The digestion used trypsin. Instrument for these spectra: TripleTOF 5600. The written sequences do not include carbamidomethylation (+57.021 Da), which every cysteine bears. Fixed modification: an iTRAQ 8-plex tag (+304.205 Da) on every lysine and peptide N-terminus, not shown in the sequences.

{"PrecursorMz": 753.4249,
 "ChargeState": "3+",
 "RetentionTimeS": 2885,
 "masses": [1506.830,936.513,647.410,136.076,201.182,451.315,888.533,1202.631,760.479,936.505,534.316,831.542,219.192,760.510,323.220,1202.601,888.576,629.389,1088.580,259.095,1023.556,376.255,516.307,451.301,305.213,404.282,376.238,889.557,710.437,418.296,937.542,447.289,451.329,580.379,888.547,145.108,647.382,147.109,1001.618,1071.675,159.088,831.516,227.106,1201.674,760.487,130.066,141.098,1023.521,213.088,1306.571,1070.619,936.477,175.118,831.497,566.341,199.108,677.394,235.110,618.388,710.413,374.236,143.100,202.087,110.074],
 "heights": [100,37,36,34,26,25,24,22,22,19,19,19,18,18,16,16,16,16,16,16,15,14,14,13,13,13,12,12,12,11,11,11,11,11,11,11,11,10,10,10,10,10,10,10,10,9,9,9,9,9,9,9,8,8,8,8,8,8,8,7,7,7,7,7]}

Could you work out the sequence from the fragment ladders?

The precursor m/z of 753.4249 at charge 3+ translates to a neutral mass of 2257.253 Da.

y series, reading in from the C-terminus, initial value water plus a proton (19.018):
y1 451.315: +432.297 = K(+304.21)
y3 710.413: +259.098 = a gap consistent with C(+57.02) + V, or M + Q
y5 936.513: +226.100 = a gap consistent with E + P
y6 1023.556: +87.043 = S
MH+ exceeds the last y ion by 1234.70, corresponding to residues left unassigned

The b ladder begins at 1.007 (a proton) and is read from the N-terminus:
b1 376.255: +375.248 = A with the terminal +304.21
b2 447.289: +71.034 = A
b3 534.316: +87.027 = S
b4 647.410: +113.094 = L/I
b5 760.487: +113.077 = L/I
b6 831.516: +71.029 = A
b7 888.547: +57.031 = G
b8 1001.618: +113.071 = L/I

Joining the ladders at b 1001.618 and y 1023.556: 234.09 = a gap consistent with A + Y, or F + S, or H + P

Result: AASLLAGL{234.09}S{226.100}{259.098}K, incomplete where a mass is shown. I and L are not distinguished.

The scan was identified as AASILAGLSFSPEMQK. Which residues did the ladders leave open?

- SF: calculated 234.100, observed 234.09
- PE: calculated 226.095, observed 226.100
- MQ: calculated 259.099, observed 259.098
Calculated mass 2257.260 Da; observed 2257.253 Da.

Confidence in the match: 99%
Ion assignments: intact tag at 305.213 | b1 at 376.255 | b2 at 447.289 | y1 at 451.315 | b3-H2O at 516.307 | b3 at 534.316 | b4-H2O at 629.389 | b4 at 647.410 | y3 at 710.413 | b5 at 760.487 | b6 at 831.516 | b7 at 888.547 | b7 isotope at 889.557 | y5 at 936.513 | b8 at 1001.618 | y6 at 1023.556